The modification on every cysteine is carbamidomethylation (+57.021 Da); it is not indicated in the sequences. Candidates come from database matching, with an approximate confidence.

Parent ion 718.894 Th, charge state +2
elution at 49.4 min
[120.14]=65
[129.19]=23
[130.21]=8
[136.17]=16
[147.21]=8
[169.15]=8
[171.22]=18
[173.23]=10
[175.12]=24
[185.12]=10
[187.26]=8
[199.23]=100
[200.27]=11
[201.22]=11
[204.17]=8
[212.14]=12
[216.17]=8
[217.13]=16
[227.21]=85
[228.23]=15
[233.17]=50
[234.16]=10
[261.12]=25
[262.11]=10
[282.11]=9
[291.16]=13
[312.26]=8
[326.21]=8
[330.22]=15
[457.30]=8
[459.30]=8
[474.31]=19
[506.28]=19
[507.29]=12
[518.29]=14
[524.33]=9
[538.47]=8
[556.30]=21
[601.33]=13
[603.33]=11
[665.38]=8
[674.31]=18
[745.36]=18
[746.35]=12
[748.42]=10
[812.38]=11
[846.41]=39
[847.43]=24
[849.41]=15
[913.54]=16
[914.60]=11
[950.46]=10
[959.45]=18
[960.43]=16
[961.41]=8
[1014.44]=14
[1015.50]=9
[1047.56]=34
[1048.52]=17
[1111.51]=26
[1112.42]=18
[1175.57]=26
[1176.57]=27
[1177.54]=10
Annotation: F immonium (120.14), y1-H2O (129.19), y1 (147.21), y2-NH3 (187.26), a2 (199.23), y2 (204.17), b2 (227.21), y3 (291.16), b3 (326.21), y8^2 (457.30), b5-H2O (506.28), y5 (518.29), b5 (524.33), y10^2 (556.30), y6 (665.38), y7 (812.38), y8 (913.54), y8 isotope (914.60), y9 (1014.44), y10 (1111.51), y10 isotope (1112.42)
Plausible peptides: {"LLVPTTFM(ox)NLSGK": "almost certain, 99%"}
Theoretical neutral mass: 1435.7745 Da
Share of listed intensity explained: 42%
Bonds covered: 10 of 12
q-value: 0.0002
Protein: Peptidyl-tRNA hydrolase (pth, P0A7D3)
Taxon: Escherichia coli
Measured neutral mass: 1435.773 Da
Order not shown by the fragments: N9-L10

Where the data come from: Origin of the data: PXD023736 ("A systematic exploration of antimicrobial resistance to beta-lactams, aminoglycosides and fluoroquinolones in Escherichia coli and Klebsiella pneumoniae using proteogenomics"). Species: Escherichia coli. Sample details: material: cell pellet; medium: Mueller-Hinton II broth; time: overnight culture. Protein digestion was performed with trypsin. Recorded with HCD fragmentation (instrument: Orbitrap Fusion Lumos). Fragments were measured at unit resolution, so match them within 0.5 m/z.